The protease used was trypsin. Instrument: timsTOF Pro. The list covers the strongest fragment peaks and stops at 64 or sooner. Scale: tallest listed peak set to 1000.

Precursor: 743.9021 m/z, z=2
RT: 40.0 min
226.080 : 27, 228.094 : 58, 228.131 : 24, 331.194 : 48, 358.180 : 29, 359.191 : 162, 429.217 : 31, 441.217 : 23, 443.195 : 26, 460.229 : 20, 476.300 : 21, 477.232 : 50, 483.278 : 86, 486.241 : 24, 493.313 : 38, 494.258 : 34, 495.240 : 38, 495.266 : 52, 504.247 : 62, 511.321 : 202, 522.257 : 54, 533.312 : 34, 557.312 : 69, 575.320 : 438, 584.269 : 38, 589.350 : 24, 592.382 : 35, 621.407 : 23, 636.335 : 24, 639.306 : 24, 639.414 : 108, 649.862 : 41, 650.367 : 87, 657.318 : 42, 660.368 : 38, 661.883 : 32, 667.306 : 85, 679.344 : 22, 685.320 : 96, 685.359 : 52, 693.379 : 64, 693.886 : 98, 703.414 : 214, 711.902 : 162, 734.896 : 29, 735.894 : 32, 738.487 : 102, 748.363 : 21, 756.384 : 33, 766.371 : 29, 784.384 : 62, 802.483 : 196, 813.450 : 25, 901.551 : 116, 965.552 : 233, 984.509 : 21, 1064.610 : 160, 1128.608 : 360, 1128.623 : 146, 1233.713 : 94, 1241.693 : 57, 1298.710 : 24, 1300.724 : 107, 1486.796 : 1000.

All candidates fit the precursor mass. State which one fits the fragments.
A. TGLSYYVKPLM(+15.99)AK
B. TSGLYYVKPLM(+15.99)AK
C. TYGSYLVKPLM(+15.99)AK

Candidate B: TSGLYYVKPLM(+15.99)AK. b and y ions with a match: 11 for A, 14 for B and 6 for C.

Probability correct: 0.99
Labelled peaks: 228.094: b3-H2O, 331.194: a4, 358.180: PLM(+15.99) internal, 359.191: b4, 429.217: PLM(+15.99)A internal, 483.278: y8++, 494.258: a5, 504.247: b5-H2O, 511.321: y5-CH4SO, 522.257: b5, 575.320: y5, 639.414: y6-CH4SO, 649.862: y11++, 657.318: a6, 667.306: b6-H2O, 685.320: b6, 693.379: y12++, 693.886: y12++ isotope, 703.414: y6, 711.902: p-CH4SO++, 734.896: p-H2O++, 738.487: y7-CH4SO, 766.371: b7-H2O, 784.384: b7, 802.483: y7, 901.551: y8-CH4SO, 965.552: y8, 1064.610: y9-CH4SO, 1128.608: y9, 1241.693: y10, 1298.710: y11, 1486.796: p